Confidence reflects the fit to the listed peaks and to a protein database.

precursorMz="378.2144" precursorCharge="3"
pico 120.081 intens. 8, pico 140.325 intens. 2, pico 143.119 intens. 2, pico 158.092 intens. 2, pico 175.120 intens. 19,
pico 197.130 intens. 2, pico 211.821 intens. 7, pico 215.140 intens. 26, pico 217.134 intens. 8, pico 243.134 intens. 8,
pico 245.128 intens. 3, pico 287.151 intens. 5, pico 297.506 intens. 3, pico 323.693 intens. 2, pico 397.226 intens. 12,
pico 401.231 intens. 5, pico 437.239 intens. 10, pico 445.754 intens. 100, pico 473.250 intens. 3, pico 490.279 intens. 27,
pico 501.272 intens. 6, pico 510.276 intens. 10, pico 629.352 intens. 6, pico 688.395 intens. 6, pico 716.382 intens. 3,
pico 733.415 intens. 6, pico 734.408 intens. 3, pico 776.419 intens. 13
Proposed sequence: IEPFRPAFR
P(correct): 0.99
Modified residues: none
Mass error: +2.2 ppm
Matched intensity: 89%
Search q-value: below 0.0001
Protein match: Sensory box/GGDEF domain/EAL domain protein (BruAb1_0503, Q57EP0)
Position in protein: 693-701
Species: Brucella abortus
Stretches of unproven order: P6-F8
Ion assignments: 445.754 [y7²⁺]; 490.279 [y4]; 215.140 [a2]; 175.120 [y1]; 776.419 [y6-NH3]; 397.226 [y6²⁺]; 510.276 [y8²⁺]; 437.239 [y7-NH3²⁺]; 217.134 [int(PF-CO)]; 120.081 [immonium F]; 243.134 [b2]; 629.352 [y5-NH3]; 501.272 [y8-H2O²⁺]; 401.231 [int(PFR)]; 297.506 [y7³⁺]; 245.128 [int(PF)]; 473.250 [y4-NH3]; 323.693 [y5²⁺]; 158.092 [y1-NH3]

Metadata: The biological material was derived from Brucella abortus. Enzymatic digestion was performed using trypsin. Acquisition was done on Q Exactive.